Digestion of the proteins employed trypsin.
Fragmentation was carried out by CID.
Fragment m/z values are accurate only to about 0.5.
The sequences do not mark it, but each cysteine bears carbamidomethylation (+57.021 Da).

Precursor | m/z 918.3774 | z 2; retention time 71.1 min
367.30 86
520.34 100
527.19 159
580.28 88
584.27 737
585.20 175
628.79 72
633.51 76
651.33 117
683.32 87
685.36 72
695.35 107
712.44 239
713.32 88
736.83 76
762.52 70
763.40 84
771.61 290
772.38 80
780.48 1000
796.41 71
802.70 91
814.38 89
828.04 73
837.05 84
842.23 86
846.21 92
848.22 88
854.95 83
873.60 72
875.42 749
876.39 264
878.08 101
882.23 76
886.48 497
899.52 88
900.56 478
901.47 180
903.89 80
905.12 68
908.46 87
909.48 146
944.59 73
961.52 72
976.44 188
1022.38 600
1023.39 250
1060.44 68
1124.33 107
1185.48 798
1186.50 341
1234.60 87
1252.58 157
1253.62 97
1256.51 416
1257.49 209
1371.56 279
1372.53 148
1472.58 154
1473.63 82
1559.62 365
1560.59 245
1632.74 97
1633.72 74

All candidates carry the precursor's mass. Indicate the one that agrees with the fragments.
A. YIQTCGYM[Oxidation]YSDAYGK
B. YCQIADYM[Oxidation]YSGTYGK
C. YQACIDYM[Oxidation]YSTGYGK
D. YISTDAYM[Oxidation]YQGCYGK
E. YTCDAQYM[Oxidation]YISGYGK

Option D: YISTDAYM[Oxidation]YQGCYGK. Matching the b and y ions to the spectrum gives 6 for A, 3 for B, 6 for C, 22 for D and 3 for E.

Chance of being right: 90%
Labelled peaks: 367.30 = y3, 527.19 = y4, 580.28 = b5, 584.27 = y5, 585.20 = y5 iso1, 628.79 = y10²⁺, 651.33 = b6, 695.35 = y6-NH3, 712.44 = y6, 713.32 = y6 iso1, 736.83 = y12²⁺, 780.48 = y13²⁺, 796.41 = b7-H2O, 814.38 = b7, 828.04 = y14-H2O²⁺, 837.05 = y14²⁺, 875.42 = y7, 876.39 = y7 iso1, 909.48 = precursor-H2O²⁺, 961.52 = b8, 1022.38 = y8, 1023.39 = y8 iso1, 1124.33 = b9, 1185.48 = y9, 1186.50 = y9 iso1, 1234.60 = b10-H2O, 1252.58 = b10, 1253.62 = b10 iso1, 1256.51 = y10, 1257.49 = y10 iso1, 1371.56 = y11, 1372.53 = y11 iso1, 1472.58 = y12, 1473.63 = y12 iso1, 1559.62 = y13, 1560.59 = y13 iso1, 1632.74 = b13, 1633.72 = b13 iso1